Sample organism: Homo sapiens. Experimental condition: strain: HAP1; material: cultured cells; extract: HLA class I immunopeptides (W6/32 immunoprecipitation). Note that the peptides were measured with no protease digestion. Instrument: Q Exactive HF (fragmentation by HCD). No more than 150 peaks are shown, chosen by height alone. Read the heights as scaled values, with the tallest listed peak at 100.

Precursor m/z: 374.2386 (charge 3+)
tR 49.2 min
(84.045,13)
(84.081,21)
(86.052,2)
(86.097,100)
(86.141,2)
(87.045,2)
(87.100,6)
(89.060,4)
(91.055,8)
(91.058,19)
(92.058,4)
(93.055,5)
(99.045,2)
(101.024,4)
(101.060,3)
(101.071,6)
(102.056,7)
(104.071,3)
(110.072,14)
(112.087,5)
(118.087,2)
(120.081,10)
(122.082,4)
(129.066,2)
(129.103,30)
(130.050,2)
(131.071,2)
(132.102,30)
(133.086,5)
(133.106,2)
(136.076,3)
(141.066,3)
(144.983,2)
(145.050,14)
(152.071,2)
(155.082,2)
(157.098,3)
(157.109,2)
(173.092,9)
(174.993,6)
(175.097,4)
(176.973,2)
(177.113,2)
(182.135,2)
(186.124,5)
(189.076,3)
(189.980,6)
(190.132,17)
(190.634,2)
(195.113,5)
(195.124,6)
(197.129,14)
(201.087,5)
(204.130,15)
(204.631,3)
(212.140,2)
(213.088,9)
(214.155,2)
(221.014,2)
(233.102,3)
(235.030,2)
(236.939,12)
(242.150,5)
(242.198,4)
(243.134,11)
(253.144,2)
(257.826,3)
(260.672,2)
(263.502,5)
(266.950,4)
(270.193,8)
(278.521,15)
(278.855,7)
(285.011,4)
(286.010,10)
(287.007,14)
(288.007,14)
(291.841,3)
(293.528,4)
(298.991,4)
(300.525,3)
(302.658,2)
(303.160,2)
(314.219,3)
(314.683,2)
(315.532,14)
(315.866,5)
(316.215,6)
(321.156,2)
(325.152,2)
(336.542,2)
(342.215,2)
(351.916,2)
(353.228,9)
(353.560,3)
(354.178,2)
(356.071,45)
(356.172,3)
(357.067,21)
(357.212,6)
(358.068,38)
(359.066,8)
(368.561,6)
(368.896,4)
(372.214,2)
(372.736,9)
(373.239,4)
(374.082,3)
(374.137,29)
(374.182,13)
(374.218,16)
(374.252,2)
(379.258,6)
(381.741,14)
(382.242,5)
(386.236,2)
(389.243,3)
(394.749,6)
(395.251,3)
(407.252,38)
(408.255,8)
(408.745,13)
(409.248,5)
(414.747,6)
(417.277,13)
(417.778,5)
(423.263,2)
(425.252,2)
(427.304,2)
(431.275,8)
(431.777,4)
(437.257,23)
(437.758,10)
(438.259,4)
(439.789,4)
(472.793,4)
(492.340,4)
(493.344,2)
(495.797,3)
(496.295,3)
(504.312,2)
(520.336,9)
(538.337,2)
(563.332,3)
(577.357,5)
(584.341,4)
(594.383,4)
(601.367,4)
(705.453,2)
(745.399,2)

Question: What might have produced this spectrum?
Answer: RLHIGKGVQL
Probability correct: 0.99

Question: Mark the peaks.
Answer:
imm(Q-NH3) 84.05
imm(K-NH3) 84.08
imm(L/I) 86.10
imm(L/I) M+1 87.10
imm(Q) 101.07
imm(H) 110.07
imm(R-NH3) 112.09
y1 132.10
y1 M+1 133.11
b3-H2O^2+ 195.12
b3^2+ 204.13
b3^2+ M+1 204.63
y2-H2O 242.15
a2 242.20
y2-NH3 243.13
b4^2+ 260.67
b2 270.19
internal GKGV 342.22
b6^2+ 353.23
precursor-NH3^3+ 368.56
precursor-NH3^3+ M+1 368.90
a3 379.26
b7^2+ 381.74
b7^2+ M+1 382.24
b3-H2O 389.24
b3 407.25
b3 M+1 408.26
b8^2+ 431.28
b8^2+ M+1 431.78
a4 492.34
a4 M+1 493.34
b4 520.34
b5 577.36
y6-NH3 584.34
y6 601.37
b6 705.45

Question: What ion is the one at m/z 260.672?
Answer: m/z 260.672 is due to b4^2+, that is, the first 4 residues (RLHI), charge 2+.

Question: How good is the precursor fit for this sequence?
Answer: Error in ppm: +5.6 (calculated m/z 374.2365).

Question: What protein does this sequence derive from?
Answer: Mothers against decapentaplegic homolog 4 (SMAD4, Q13485), residues 380 to 389.

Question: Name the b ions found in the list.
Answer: b2, b3, b4, b5, b6, b7 and b8.